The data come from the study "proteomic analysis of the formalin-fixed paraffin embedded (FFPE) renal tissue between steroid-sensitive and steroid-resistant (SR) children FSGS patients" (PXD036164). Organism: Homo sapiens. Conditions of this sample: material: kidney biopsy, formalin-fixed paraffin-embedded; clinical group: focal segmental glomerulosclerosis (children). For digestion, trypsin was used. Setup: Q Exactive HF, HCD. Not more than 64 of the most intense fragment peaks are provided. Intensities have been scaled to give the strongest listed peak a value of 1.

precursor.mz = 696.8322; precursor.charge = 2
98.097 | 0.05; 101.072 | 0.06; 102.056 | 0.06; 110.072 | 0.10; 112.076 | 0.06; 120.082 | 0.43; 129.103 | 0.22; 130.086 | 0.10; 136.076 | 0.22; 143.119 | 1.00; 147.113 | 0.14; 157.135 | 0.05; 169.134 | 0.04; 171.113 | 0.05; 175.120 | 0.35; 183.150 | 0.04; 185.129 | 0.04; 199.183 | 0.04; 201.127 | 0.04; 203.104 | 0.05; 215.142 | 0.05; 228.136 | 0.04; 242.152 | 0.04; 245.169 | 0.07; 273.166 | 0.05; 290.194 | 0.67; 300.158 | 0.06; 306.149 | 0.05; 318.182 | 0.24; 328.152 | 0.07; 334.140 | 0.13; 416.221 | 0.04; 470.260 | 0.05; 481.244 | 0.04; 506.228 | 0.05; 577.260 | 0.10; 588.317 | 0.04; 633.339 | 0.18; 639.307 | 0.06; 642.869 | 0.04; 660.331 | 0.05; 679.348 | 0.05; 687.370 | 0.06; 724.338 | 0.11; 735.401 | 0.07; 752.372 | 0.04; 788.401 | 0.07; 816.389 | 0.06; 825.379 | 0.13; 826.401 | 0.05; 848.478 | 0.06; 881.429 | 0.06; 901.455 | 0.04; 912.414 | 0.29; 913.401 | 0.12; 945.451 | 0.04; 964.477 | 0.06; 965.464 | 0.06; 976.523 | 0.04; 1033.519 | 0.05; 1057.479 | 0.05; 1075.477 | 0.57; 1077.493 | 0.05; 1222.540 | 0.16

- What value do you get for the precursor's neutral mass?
  Computed: 1391.650 Da. Method: (m/z − 1.00728) × 2.

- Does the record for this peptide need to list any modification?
  Yes. Modification entry: carbamidomethylation on the N-terminus.

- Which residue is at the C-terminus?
  R, arginine.

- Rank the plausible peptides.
  [Carbamidomethyl]-LFYSTFATDDR (prob. 85%)

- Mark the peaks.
  Imm-F 120.082 | Imm-Y 136.076 | a1 143.119 | b1 171.113 | y1 175.120 | b2 318.182 | b3 481.244 | y4 506.228 | y5 577.260 | y6 724.338 | a6 788.401 | b6 816.389 | y7 825.379 | y8 912.414 | y9-H2O 1057.479 | y9 1075.477 | y10 1222.540